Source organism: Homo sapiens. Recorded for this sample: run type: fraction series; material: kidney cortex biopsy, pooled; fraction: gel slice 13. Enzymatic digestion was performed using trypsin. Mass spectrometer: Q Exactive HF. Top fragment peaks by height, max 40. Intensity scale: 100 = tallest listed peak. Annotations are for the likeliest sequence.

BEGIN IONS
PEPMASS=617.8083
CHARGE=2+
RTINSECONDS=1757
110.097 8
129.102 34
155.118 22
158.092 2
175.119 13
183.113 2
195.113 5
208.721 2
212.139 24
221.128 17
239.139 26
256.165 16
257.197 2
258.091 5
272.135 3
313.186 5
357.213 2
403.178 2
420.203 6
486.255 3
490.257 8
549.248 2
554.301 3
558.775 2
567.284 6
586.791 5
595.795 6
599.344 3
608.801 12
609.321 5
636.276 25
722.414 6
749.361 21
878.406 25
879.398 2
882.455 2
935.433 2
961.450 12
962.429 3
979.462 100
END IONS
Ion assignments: no assignments
ID: unassigned
Neutral mass: 1233.602 Da